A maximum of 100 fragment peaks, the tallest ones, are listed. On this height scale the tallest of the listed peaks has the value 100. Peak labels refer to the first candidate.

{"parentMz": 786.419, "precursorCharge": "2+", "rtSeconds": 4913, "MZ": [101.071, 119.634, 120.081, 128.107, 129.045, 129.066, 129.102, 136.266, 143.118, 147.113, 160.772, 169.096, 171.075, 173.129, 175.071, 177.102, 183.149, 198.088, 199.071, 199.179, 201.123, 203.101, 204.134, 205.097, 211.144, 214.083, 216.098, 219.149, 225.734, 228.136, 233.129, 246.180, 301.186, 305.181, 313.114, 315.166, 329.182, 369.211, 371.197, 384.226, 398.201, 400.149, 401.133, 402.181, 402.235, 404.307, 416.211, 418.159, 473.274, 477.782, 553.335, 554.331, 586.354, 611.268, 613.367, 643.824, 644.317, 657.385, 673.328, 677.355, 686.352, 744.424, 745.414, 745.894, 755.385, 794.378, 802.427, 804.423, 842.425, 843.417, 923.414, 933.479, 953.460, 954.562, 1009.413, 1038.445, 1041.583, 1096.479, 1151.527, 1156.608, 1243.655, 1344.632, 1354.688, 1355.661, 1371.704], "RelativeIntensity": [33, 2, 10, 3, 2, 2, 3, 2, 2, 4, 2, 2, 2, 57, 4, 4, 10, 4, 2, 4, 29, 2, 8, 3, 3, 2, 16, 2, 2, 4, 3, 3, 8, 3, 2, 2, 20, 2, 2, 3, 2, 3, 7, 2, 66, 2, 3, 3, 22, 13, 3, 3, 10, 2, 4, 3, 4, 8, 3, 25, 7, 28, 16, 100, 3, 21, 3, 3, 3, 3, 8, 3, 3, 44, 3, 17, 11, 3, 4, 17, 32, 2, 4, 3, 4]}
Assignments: [(147.11, "y1 +K"), (204.13, "y2 +G"), (305.18, "y3 +T"), (402.24, "y4 +P"), (473.27, "y5 +A"), (586.35, "y6 +L"), (657.39, "y7 +A"), (744.42, "y8 +S"), (954.56, "y10 +PI"), (477.78, "y10++"), (1041.58, "y11 +S"), (1156.61, "y12 +N(deam)"), (1243.66, "y13 +S"), (1371.70, "y14 +Q"), (686.35, "y14++"), (201.12, "b2 +TV"), (329.18, "b3 +Q"), (416.21, "b4 +S"), (129.10, "y1-H2O"), (384.23, "y4-H2O"), (1354.69, "y14-NH3"), (677.36, "y14-H2O++"), (398.20, "b4-H2O"), (173.13, "a2"), (301.19, "a3"), (169.10, "internal AP"), (183.15, "internal PI-CO"), (198.09, "internal QS-H2O"), (211.14, "internal PI"), (216.10, "internal QS"), (228.14, "internal VQ"), (315.17, "internal VQS"), (369.21, "internal PISA"), (418.16, "internal QSN(deam)S"), (553.34, "internal PISALA"), (101.07, "imm(Q)")]
Ranked matches:
1. TVQSN(deam)SPISALAPTGK [99%]
Monoisotopic mass: 1570.8203 Da; Intensity explained: 64%; Bonds covered: 13 of 15; Source protein: Vesicle-associated membrane protein-associated protein B/C (VAPB, O95292); Protein's organism: Homo sapiens; Measured neutral mass: 1570.823 Da

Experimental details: The sample analysed here came from Homo sapiens. Recorded for this sample: method: Q Exactive, LC-MS/MS. The protease used was trypsin. Precursors were fragmented using HCD.